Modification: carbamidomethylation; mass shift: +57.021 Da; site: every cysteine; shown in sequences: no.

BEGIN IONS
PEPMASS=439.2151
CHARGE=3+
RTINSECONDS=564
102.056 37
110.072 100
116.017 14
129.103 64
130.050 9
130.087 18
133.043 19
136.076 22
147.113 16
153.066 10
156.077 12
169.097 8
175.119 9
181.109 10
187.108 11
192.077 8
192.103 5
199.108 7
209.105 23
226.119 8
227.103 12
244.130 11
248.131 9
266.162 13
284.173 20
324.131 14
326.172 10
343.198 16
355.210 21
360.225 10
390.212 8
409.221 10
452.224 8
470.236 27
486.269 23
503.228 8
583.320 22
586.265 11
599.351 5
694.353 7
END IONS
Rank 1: KDVCTELDAHK
Match confidence: 99%
Other candidates: none
Molecular formula: C54H90N16O20S | Monoisotopic mass: 1314.6238 Da | Mass error: -0.3 ppm | Protein match: Golgin subfamily A member 4 (GOLGA4, Q13439) | Location: 850-860 | Neutral mass: 1314.623 Da
Matched peaks: 102.056 (immonium E), 110.072 (immonium H), 129.103 (y1-H2O), 130.087 (y1-NH3), 133.043 (immonium C(cam)), 147.113 (y1), 181.109 (internal AH-CO), 209.105 (internal AH), 226.119 (b2-H2O), 227.103 (b2-NH3), 244.130 (b2), 266.162 (y2-H2O), 284.173 (y2), 324.131 (internal DAH), 326.172 (b3-NH3), 343.198 (b3), 355.210 (y3), 452.224 (y4-H2O), 470.236 (y4), 503.228 (b4), 583.320 (y5), 586.265 (b5-H2O), 694.353 (y6-H2O)

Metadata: The sample was prepared from Homo sapiens. Sample conditions: strain: SW480; material: colon carcinoma cells; treatment: KP1537; extract: cytoplasmic fraction; method: shotgun LC-MS/MS, Q Exactive. For digestion, trypsin was used. Ions fragmented via HCD.